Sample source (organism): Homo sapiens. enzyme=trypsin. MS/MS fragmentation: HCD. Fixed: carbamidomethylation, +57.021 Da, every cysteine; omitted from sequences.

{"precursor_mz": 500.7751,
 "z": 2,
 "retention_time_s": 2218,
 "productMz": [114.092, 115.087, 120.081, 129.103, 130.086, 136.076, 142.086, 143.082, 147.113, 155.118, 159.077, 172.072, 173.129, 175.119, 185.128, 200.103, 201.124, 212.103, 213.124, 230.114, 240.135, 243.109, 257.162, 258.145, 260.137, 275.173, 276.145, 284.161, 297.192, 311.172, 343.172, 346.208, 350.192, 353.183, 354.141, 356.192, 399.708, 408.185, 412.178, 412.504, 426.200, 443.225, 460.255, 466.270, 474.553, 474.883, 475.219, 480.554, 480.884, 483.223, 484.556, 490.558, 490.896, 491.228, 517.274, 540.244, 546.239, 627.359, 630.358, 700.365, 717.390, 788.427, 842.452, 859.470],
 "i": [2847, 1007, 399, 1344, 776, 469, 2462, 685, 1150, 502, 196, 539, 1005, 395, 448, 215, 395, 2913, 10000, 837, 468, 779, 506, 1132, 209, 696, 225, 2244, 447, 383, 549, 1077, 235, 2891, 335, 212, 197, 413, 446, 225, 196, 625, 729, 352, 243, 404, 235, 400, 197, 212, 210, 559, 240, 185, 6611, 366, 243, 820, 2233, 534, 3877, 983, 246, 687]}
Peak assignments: y1 +K (147.113), y2 +Q (275.173), y3 +A (346.208), y4 +N (460.255), y5 +G (517.274), y6 +I (630.358), y7 +S (717.390), y8 +A (788.427), y9 +A (859.470), b1 +(ac)-V (142.086), b2 +A (213.124), b3 +A (284.161), y1-H2O (129.103), y1-NH3 (130.086), y2-H2O (257.162), y2-NH3 (258.145), y4-NH3 (443.225), y7-NH3 (700.365), y7-H2O++ (350.192), b4-H2O (353.183), b5-H2O (466.270), a1 (114.092), a2 (185.128), internal-AA-CO (115.087), internal-AA (143.082), internal-AS (159.077), internal-GN (172.072), internal-SI-CO (173.129), internal-AQ (200.103), internal-SI (201.124), internal-AAS-H2O (212.103), internal-AAS (230.114), internal-GNA (243.109), internal-IGNA (356.192)
Call: (ac)-VAASIGNAQK
Probability: 0.99
Mods: acetylation on the N-terminus | Elemental formula: C42H73N13O15 | Calculated monoisotopic mass: 999.5349 Da | Precursor mass error: +0.7 ppm | Cleavages seen: 9 of 9 | Protein match: PDZ and LIM domain protein 1 (PDLIM1, O00151) | Observed mass: 999.536 Da | Order not shown by the fragments: none